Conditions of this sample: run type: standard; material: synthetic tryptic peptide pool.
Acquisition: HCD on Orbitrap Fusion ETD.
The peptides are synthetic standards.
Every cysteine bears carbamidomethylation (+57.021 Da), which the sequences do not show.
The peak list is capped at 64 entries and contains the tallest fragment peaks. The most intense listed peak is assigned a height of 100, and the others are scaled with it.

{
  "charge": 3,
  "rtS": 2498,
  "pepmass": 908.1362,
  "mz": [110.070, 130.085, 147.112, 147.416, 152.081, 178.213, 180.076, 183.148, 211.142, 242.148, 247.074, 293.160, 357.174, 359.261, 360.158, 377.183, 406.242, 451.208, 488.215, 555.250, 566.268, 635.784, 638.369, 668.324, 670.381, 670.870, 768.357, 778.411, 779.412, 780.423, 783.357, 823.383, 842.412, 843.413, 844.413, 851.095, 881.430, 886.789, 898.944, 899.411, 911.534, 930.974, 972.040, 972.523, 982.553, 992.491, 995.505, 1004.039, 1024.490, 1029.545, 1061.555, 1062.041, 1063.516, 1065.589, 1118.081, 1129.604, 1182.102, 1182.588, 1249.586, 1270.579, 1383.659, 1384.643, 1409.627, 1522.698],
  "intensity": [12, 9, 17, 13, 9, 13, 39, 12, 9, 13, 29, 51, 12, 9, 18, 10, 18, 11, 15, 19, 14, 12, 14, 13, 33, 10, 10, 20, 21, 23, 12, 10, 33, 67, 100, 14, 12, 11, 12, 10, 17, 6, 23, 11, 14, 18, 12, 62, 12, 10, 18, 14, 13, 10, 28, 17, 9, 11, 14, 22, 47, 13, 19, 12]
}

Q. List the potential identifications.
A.
1. MDIQLDPARDDLPLM(ox)ANTSHILVK 99%

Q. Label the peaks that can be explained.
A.
110.07	imm. H
130.09	y1-NH3
147.11	y1
247.07	b2
357.17	int DIQ
359.26	y3
360.16	b3
488.22	b4
555.25	int PARDD
635.78	b11++
638.37	y12-CH4SO++
670.38	y12++
886.79	precursor-CH4SO+++
911.53	y8
972.04	y18-CH4SO++
982.55	y9
995.51	y18-NH3++
1004.04	y18++
1029.55	y19-CH4SO++
1061.56	y19++
1062.04	y19++ 13C
1118.08	y20++
1129.60	y10
1182.10	y21++
1182.59	b21++
1270.58	b11
1383.66	b12
1384.64	b12 13C

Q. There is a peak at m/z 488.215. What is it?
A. The ion observed at m/z 488.215 is b4. It represents the first 4 residues (MDIQ), charge 1+.